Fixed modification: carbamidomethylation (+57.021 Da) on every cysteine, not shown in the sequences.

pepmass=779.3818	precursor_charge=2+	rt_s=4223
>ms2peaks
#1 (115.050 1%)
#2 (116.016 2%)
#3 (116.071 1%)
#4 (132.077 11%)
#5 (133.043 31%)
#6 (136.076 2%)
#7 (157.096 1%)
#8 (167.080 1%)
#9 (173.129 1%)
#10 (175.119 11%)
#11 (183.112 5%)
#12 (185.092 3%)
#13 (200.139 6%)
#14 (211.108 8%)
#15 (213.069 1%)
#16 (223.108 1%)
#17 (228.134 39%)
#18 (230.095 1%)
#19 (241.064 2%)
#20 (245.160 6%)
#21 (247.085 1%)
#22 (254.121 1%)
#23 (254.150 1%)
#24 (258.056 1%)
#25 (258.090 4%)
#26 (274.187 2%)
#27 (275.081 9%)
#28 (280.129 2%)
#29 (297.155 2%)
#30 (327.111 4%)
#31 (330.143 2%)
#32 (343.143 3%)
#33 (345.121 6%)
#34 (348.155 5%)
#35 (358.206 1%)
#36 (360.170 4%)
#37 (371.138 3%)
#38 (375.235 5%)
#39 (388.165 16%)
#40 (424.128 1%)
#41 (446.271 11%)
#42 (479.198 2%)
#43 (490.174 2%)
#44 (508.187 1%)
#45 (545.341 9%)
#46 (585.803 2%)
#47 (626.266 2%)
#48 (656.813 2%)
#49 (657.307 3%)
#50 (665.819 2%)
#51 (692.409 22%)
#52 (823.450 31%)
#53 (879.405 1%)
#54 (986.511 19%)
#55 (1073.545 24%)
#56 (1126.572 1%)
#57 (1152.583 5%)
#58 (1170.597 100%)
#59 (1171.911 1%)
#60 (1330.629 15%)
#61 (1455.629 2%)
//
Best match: INCPSYMFVATVR (99%)
Modifications: only the fixed ones; Precursor mass error: +0.7 ppm; From protein: Dermatopontin (DPMN_014567, A0A9D4N9X5); Measured neutral mass: 1556.749 Da; Stretches of unproven order: I1-N2
Peaks accounted for:
133.043: imm. C(cam)
136.076: imm. Y
157.096: internal PS-28
167.080: internal PS-18
175.119: y1
185.092: internal PS
200.139: a2
211.108: b2-17
228.134: b2
230.095: internal CP-28
247.085: internal NC-28
258.090: internal CP
274.187: y2
275.081: internal NC
327.111: internal CPS-18
330.143: internal PSY-18
345.121: internal CPS
348.155: internal PSY
358.206: y3-17
360.170: a3
371.138: b3-17
375.235: y3
388.165: b3
446.271: y4
479.198: internal PSYM
508.187: internal CPSY
545.341: y5
585.803: y10^2+
626.266: internal PSYMF
656.813: y11-18^2+
657.307: y11-17^2+
665.819: y11^2+
692.409: y6
823.450: y7
986.511: y8
1073.545: y9
1152.583: y10-18
1170.597: y10
1330.629: y11

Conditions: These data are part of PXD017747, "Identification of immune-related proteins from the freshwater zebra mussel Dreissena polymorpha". Species: Dreissena polymorpha. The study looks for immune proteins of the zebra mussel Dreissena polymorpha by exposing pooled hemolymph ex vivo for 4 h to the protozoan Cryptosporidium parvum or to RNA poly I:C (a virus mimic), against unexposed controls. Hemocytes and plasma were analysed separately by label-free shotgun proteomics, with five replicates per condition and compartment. The sample was digested using trypsin. For these measurements the instrument was Q Exactive HF.